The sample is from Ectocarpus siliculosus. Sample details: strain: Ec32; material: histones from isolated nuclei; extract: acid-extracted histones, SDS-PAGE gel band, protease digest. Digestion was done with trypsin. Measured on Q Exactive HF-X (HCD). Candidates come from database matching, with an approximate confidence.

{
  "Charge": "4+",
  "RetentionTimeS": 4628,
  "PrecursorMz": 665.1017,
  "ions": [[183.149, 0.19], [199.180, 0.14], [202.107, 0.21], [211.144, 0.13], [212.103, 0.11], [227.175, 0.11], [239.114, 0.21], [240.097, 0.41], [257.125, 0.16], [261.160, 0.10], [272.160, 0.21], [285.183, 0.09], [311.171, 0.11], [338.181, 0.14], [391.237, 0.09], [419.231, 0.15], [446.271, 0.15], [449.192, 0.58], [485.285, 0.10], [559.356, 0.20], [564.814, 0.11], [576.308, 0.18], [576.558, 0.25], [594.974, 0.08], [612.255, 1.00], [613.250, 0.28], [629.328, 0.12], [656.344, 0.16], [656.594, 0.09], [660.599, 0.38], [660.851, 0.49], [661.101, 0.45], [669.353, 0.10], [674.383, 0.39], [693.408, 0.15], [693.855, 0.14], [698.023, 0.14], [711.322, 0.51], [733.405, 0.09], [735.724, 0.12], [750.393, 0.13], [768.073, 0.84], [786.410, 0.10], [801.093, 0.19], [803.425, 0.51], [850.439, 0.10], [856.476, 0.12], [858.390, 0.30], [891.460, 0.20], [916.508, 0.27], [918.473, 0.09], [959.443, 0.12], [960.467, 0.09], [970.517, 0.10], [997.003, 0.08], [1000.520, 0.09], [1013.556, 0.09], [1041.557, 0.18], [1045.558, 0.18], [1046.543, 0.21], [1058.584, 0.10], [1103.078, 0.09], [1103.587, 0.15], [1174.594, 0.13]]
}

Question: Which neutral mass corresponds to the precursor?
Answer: Computed: 2656.378 Da. Method: (m/z − 1.00728) × 4.

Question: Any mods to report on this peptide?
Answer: No modifications to list.

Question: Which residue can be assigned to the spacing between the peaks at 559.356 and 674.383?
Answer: The step is 115.027; aspartate (D) has residue mass 115.027 and matches it.

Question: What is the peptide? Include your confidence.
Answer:
1. QQVPLVNDRFSAKEELEDLTRGL: near certain, 99%

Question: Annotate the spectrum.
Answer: 446.271 is y_4+ | 559.356 is y_5+ | 674.383 is y_6+ | 803.425 is y_7+ | 916.508 is y_8+ | 1045.558 is y_9+ | 1174.594 is y_10+ | 997.003 is y_17++ | 1046.543 is y_18++ | 698.023 is y_18+++ | 1103.078 is y_19++ | 735.724 is y_19+++ | 768.073 is y_20+++ | 576.308 is y_20++++ | 801.093 is y_21+++ | 257.125 is b_2+ | 239.114 is b_2-H2O+ | 240.097 is b_2-NH3+ | 338.181 is b_3-H2O+ | 669.353 is b_12-H2O++ | 733.405 is b_13-H2O++ | 660.599 is p-H2O++++ | 660.851 is p-NH3++++ | 183.149 is int(PL-CO) | 211.144 is int(PL) | 576.558 is y_20++++ iso1 | 661.101 is p-NH3++++ iso1 | 1103.587 is y_19++ iso1